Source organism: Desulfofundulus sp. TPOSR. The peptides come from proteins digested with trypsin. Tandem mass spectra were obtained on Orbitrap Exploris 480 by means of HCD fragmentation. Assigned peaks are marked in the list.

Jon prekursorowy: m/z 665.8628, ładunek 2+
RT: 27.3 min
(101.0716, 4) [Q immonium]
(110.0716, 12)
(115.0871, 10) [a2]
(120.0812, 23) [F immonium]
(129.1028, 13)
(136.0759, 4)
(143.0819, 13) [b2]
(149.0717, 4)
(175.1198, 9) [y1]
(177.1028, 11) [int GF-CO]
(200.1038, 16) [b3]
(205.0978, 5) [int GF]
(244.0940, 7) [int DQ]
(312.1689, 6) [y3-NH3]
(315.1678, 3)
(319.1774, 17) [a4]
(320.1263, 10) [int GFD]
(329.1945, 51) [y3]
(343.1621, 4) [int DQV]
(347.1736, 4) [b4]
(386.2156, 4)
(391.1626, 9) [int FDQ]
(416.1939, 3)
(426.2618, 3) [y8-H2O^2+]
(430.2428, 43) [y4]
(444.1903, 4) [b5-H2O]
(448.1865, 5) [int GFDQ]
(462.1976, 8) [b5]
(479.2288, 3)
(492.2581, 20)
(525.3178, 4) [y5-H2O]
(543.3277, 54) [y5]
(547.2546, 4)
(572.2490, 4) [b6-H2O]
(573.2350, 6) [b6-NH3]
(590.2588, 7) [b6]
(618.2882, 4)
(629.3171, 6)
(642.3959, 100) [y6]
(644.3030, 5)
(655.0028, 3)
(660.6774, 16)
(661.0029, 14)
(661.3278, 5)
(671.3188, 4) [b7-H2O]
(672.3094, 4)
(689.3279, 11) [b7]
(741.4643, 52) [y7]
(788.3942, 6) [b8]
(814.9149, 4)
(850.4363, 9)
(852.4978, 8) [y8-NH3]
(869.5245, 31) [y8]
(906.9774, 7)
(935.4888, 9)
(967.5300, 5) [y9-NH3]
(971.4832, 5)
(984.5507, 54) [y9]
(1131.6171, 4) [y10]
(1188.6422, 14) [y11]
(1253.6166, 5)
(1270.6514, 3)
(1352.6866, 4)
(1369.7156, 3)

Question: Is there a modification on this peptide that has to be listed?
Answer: No, there is none to report.

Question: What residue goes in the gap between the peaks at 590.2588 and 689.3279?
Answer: The difference is 99.0691, which corresponds to valine (V), residue mass 99.0684.

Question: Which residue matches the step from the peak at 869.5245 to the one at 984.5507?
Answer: Delta = 115.0262; match: aspartate (D) (residue mass 115.0269).

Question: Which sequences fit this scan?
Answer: AAGFDQVVLTPGR
How sure: 0.99

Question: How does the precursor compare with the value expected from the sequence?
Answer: Theoretical m/z = 665.8593, thus error = +5.2 ppm.

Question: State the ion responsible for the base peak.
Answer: m/z 642.3959 is labelled y6, which refers to the last 6 residues (VLTPGR), charge 1+.